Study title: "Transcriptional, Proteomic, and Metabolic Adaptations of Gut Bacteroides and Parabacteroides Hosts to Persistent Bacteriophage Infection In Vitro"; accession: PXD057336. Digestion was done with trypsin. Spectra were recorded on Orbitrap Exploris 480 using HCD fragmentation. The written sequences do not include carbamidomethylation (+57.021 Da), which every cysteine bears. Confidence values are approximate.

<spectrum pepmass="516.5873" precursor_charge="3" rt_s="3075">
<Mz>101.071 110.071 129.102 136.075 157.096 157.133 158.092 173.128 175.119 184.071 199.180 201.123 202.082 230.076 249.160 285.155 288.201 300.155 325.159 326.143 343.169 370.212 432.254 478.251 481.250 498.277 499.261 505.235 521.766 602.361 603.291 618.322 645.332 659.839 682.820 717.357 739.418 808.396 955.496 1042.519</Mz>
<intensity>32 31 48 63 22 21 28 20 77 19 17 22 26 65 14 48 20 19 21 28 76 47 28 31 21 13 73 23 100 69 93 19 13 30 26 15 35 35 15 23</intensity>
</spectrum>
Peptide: NDLYSSEHGIGSIR - 99%
Molecular formula: C65H102N20O24 | Bond coverage: 10 of 13 | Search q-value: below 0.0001 | Residues the ladder does not order: S6-E7, G9-I10, G11-S12
Peak annotations: 521.77 y10 2+ | 603.29 y11 2+ | 175.12 y1 | 602.36 y6 | 230.08 b2 | 136.08 Imm-Y | 370.21 y7 2+ | 739.42 y7 | 110.07 Imm-H | 478.25 y9 2+ | 659.84 y12 2+ | 158.09 y1-NH3 | 432.25 y4 | 202.08 a2 | 1042.52 y10 | 201.12 int SI | 288.20 y2 | 173.13 int SI-CO | 717.36 y13 2+ | 955.50 y9